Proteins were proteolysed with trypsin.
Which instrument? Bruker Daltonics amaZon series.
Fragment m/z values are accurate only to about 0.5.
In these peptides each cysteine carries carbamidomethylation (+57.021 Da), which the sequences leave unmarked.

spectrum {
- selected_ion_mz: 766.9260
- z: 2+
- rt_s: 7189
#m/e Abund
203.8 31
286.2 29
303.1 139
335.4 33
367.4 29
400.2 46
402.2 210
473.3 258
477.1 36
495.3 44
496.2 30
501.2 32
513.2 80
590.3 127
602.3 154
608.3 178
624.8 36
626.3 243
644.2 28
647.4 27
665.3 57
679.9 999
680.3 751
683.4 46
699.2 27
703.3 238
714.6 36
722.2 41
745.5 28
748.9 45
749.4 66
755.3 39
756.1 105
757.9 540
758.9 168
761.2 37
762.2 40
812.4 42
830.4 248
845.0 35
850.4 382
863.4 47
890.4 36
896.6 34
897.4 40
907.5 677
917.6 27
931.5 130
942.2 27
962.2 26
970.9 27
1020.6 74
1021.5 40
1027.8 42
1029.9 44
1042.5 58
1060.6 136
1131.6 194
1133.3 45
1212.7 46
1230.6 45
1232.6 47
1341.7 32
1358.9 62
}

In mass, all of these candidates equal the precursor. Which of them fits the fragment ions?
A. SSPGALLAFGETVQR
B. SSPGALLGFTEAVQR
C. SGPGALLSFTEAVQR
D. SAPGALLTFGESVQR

(B)
b and y ions matched: 12 for A, 20 for B, 13 for C and 5 for D.

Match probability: 0.99
Ions assigned: y2-NH3 at 286.2, y2 at 303.1, b5 at 400.2, y3 at 402.2, y4 at 473.3, b6-H2O at 495.3, b6 at 513.2, y5 at 602.3, b7-H2O at 608.3, b7 at 626.3, b8-H2O at 665.3, y13++ at 679.9, b8 at 683.4, y6 at 703.3, precursor-H2O++ at 757.9, b9-H2O at 812.4, b9 at 830.4, y7 at 850.4, y8-NH3 at 890.4, y8 at 907.5, b10 at 931.5, y9 at 1020.6, y9 M+1 at 1021.5, b11-H2O at 1042.5, b11 at 1060.6, b12 at 1131.6, b13-H2O at 1212.7, b13 at 1230.6